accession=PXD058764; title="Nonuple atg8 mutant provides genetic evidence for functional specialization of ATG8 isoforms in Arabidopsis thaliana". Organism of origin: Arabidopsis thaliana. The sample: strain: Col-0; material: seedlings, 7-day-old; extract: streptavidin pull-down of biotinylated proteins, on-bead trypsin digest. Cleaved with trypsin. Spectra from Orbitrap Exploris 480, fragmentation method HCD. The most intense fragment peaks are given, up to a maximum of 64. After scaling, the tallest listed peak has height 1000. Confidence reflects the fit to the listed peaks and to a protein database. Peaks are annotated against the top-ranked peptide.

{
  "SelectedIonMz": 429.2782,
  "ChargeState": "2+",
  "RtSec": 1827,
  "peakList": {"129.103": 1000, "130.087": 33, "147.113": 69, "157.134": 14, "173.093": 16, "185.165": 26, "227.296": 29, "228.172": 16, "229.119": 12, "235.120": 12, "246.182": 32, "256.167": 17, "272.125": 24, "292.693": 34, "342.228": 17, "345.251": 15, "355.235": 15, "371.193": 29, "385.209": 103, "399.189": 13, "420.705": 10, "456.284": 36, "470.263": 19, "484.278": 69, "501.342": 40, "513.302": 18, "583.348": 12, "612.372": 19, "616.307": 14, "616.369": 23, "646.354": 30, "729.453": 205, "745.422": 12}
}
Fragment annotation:
* 129.103 = y1-H2O
* 729.453 = y7
* 147.113 = y1
* 501.342 = y5
* 456.284 = b4
* 130.087 = y1-NH3
* 246.182 = y2
* 612.372 = b6
* 256.167 = internal-VVG
* 228.172 = y2-H2O
* 355.235 = internal-VVVG
Best match: KEVVVGVK
Estimated confidence: 0.80
Alternative assignments: KEP(ox)LKVK (confidence 0.10); something unlisted (confidence 0.10)
Measured neutral mass: 856.542 Da